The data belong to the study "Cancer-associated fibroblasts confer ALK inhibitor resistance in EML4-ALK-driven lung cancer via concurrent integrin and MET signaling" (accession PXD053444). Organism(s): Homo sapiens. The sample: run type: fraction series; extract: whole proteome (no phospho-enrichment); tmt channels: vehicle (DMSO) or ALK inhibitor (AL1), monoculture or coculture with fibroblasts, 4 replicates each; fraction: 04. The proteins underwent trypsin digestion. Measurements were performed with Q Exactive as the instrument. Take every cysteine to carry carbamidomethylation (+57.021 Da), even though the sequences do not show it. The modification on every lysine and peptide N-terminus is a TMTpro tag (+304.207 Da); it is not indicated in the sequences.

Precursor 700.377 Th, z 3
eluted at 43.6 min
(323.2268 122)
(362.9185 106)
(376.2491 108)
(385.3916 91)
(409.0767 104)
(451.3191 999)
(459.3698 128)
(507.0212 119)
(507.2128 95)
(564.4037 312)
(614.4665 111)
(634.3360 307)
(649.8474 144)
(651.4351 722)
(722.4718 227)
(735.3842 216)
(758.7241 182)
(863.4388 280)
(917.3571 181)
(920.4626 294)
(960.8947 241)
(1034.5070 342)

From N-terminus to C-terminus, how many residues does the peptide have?
14 residues.

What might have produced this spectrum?
1) AEETQGNVDEASLK, very high, 99%

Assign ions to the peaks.
376.2491 b1 | 451.3191 y1 | 564.4037 y2 | 634.3360 b3 | 651.4351 y3 | 722.4718 y4 | 735.3842 b4 | 863.4388 b5 | 920.4626 b6 | 1034.5070 b7

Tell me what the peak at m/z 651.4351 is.
At m/z 651.4351 the ion is y3, which denotes the last 3 residues (SLK), charge 1+.

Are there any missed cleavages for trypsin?
None present.